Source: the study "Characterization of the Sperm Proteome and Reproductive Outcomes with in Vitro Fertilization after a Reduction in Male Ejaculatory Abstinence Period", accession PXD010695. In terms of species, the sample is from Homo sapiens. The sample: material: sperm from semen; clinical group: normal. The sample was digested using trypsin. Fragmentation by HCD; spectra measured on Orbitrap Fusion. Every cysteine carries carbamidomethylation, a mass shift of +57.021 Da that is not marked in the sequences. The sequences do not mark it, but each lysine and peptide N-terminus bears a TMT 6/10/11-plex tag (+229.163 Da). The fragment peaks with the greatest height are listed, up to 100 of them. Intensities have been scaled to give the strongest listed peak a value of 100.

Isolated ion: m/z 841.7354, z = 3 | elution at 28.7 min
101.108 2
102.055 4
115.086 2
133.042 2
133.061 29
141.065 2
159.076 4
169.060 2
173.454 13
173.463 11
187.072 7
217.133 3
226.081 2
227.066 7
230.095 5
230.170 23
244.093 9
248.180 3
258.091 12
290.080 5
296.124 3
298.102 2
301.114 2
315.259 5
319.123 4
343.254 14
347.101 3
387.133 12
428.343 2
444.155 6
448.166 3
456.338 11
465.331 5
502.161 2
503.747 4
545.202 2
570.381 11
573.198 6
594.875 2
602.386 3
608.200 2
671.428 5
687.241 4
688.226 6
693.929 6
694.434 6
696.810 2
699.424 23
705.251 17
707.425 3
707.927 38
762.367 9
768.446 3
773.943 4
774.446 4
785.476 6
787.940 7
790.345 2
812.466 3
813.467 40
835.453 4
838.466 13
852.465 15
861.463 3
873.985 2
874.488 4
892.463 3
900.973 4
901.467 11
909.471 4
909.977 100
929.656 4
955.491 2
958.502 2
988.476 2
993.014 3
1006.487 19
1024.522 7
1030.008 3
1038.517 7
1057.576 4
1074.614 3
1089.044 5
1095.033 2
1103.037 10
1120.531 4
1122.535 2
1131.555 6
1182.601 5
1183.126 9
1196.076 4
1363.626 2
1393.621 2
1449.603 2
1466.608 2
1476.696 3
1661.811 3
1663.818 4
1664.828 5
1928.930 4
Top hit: LLNENPFKCEDPCEGEN (0.99)
PTMs: only the fixed ones | Chemical formula: C101[13C]8H169N25[15N]2O37S2 | Calculated mass: 2522.1823 Da | Precursor mass error: +0.8 ppm | Share of listed intensity explained: 72% | Backbone bonds with an ion: 15 of 16 | Protein's organism: Homo sapiens | Specificity: one end was not made by the enzyme
Fragment ions:
102.055: immonium E
133.042: immonium C(cam)
133.061: y1
159.076: int(EG-28)
169.060: int(EG-18)
187.072: int(EG)
230.095: int(PC-28)
230.170: cleaved tag
244.093: y2-18
258.091: int(PC)
290.080: int(CE)
301.114: y3-18
315.259: a1
319.123: y3
343.254: b1
347.101: int(CEG)
387.133: int(PCE)
428.343: a2
444.155: int(PCEG)
448.166: y4
456.338: b2
502.161: int(CEDP)
570.381: b3
573.198: int(PCEGE)
602.386: int(PFK)
608.200: y5
671.428: a4
687.241: y6-18
688.226: y6-17
699.424: b4
705.251: y6
707.927: b8^2
762.367: int(KCED)
785.476: a5
787.940: b9^2
813.467: b5
852.465: b10^2
900.973: b11-18^2
901.467: b11-17^2
909.977: b11^2
958.502: b12^2
1006.487: int(PFKCED)
1030.008: b13-17^2
1038.517: b13^2
1103.037: b14^2
1122.535: b15-18^2
1131.555: b15^2
1196.076: b16^2
1466.608: y10